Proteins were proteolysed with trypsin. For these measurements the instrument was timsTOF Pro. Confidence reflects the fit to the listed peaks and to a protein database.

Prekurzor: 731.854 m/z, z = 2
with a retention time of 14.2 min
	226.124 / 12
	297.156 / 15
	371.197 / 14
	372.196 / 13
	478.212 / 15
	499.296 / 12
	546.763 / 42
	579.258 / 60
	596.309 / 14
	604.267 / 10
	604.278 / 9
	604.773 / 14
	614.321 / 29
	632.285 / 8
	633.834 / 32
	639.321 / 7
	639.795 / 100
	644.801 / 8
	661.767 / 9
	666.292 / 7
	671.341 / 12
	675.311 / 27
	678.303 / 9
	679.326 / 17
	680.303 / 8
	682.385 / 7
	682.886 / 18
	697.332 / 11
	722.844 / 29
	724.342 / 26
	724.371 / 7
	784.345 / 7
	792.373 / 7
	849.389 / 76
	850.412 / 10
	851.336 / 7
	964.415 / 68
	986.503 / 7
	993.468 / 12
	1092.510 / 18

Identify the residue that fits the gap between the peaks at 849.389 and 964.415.
The difference is 115.026, which corresponds to aspartate (D), residue mass 115.027.

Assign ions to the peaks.
371.197 is b4; 478.212 is y3; 499.296 is b5; 546.763 is y9^2; 579.258 is y4; 596.309 is b6-H2O; 604.267 is y10^2; 604.773 is y10^2+i; 614.321 is b6; 639.795 is y11^2; 644.801 is b12^2; 671.341 is b7; 675.311 is y12^2; 722.844 is precursor-H2O^2; 792.373 is y6; 849.389 is y7; 964.415 is y8; 1092.510 is y9

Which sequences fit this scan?
LAADKDGNVTC[Propionamide]ER, probability 0.99